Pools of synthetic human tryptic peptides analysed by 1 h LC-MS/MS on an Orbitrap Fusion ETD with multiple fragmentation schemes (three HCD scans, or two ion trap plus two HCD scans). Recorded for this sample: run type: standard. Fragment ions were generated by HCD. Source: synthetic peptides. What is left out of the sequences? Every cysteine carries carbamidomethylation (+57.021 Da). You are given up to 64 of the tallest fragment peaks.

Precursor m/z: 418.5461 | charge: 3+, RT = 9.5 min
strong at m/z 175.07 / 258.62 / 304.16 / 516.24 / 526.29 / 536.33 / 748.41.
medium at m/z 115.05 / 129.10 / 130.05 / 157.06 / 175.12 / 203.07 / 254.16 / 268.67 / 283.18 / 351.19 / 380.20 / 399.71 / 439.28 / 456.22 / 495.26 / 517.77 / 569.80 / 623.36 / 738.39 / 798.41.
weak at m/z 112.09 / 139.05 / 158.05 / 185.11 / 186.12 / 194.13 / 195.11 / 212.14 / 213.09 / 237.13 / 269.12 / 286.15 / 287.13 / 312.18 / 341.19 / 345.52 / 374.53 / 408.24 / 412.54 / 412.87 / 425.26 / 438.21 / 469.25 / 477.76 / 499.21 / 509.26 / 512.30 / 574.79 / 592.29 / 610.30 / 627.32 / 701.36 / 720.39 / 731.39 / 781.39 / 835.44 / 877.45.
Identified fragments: 175.12 y1 +R | 304.16 y2 +E | 516.24 y4 +PD | 258.62 y4^2 | 701.36 y6 +GK | 798.41 y7 +P | 399.71 y7^2 | 477.76 y8^2 +R | 526.29 y9^2 +P | 351.19 y9^3 | 569.80 y10^2 +S | 380.20 y10^3 | 203.07 b2 +DS | 456.22 b4 +PR | 610.30 b6 +PG | 738.39 b7 +K | 835.44 b8 +P | 286.15 y2-H2O | 287.13 y2-NH3 | 499.21 y4-NH3 | 781.39 y7-NH3 | 469.25 y8-NH3^2 | 517.77 y9-NH3^2 | 438.21 b4-H2O | 592.29 b6-H2O | 720.39 b7-H2O | 175.07 a2 | 412.54 precursor-H2O^3 | 412.87 precursor-NH3^3 | 627.32 precursor^2 | 186.12 GK internal | 213.09 PD internal | 254.16 PR internal | 283.18 PGK internal | 341.19 SPR internal | 408.24 PRPG internal | 439.28 RPGK internal | 536.33 PRPGK internal | 112.09 immonium R-NH3
ID: DSPRPGKPDER
P(correct): 99%
Modified residues: none
Molecular formula: C51H84N18O19
Calculated monoisotopic mass: 1252.6160 Da
Error: +0.4 ppm
Share of listed intensity explained: 81%
Backbone bonds with an ion: 10 of 10
Observed mass: 1252.616 Da
Residues the ladder does not order: none